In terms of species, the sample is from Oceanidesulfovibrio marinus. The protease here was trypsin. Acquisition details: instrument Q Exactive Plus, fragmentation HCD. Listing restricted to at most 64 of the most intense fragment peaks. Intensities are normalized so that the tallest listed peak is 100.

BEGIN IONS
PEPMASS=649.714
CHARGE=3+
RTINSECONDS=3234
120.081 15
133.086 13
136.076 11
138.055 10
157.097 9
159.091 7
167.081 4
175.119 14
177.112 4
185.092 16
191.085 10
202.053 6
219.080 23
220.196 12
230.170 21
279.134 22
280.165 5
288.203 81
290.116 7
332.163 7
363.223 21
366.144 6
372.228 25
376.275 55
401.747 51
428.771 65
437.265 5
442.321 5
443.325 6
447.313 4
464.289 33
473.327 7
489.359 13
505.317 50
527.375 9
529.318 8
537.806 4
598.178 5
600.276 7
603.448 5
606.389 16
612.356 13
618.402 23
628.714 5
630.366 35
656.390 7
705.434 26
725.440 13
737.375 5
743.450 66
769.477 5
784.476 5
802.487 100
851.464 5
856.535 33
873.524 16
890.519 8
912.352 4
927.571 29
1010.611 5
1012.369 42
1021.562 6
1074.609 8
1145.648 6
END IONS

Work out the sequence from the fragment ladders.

Precursor record: m/z 649.714 | charge 3+ | neutral mass 1946.120 Da.

With water plus a proton (19.018) as the starting point, the y ladder from the C-terminus reads:
y1 376.275: +357.257 = K(+229.16)
y2 505.317: +129.042 = E
y3 618.402: +113.085 = L/I
y4 705.434: +87.032 = S
y5 802.487: +97.053 = P
y6 873.524: +71.037 = A
From the end of the y ladder to the whole peptide (MH+): 1073.60 = a gap, left open

Reading from the N-terminal end, the b series starts at a proton (1.007):
b ion 529.318: +528.311 = a gap that could be L/I + W, after taking off the terminal +229.16
b ion 630.366: +101.048 = T
b ion 743.450: +113.084 = L/I
b ion 856.535: +113.085 = L/I
b ion 927.571: +71.036 = A
b ion 1074.609: +147.038 = M(+15.99)
b ion 1145.648: +71.039 = A

Partial sequence: [528.311 Da]TLLAM(+15.99)APSLEK(+229.16). L stands for leucine or isoleucine, which have the same mass.

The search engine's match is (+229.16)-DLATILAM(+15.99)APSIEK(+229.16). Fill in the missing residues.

Gap 528.311 -> (+229.16)-DLA (528.311)
Total: 1946.116 Da calculated, 1946.120 Da from the precursor.

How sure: 0.99
Fragment assignments: PS-28 internal at 157.097; PS-18 internal at 167.081; PS internal at 185.092; AM(+15.99)-28 internal at 191.085; AM(+15.99) internal at 219.080; intact tag at 230.170; AM(+15.99)A internal at 290.116; LAM(+15.99) internal at 332.163; y1 at 376.275; y5(2+) at 401.747; y6(2+) at 437.265; y2 at 505.317; b3 at 529.318; b4-18 at 612.356; y3 at 618.402; b4 at 630.366; y4 at 705.434; b5-18 at 725.440; b5 at 743.450; y5-18 at 784.476; y5 at 802.487; b6 at 856.535; y6 at 873.524; b7 at 927.571; b8-64 at 1010.611; b8 at 1074.609; b9 at 1145.648